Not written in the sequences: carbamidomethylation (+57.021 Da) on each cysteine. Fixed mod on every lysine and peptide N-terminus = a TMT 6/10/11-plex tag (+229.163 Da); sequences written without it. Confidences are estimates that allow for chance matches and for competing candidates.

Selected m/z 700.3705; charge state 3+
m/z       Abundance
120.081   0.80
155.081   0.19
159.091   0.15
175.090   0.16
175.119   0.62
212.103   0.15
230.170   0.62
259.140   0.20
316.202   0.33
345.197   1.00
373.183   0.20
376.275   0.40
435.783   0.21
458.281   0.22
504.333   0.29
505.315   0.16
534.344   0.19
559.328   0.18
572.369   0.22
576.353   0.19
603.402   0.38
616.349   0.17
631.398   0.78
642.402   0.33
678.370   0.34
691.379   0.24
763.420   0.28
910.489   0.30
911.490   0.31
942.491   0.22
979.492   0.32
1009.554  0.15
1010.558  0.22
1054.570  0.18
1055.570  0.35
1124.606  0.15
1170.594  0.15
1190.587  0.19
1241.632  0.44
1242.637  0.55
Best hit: GVLSYDDPGGFMPSAK 0.90
Modifications: only the fixed ones
Molecular formula: C89[13C]8H149N19[15N]2O28S
Monoisotopic mass: 2098.0811 Da
Error: +4.1 ppm
Measured neutral mass: 2098.090 Da
Order taken from the database: G1-D7, P8-G10, F11-M12, S14-A15
Explained peaks:
120.08,immonium F
212.10,internal PGG
230.17,cleaved tag
316.20,y4(2+)
376.28,y1
534.34,y3
631.40,y4
979.49,b7
1190.59,b10
Looks chimeric with: DLTGFFVNTR/2 at m/z 699.88, with y1 175.12, b2 458.28, b3 559.33, b4 616.35, b5 763.42, b6 910.49, b7 1009.55, y9 1054.57

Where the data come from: The material is from Oceanidesulfovibrio marinus. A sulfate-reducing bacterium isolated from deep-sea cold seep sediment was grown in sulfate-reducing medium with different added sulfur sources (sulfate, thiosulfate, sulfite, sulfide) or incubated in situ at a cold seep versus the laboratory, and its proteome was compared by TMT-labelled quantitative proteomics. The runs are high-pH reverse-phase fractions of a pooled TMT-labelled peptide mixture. Experimental condition: run type: fraction series; strain: CS1; material: cells. The protein sample was treated with trypsin for digestion. The instrument was Q Exactive Plus, and the fragmentation method was HCD.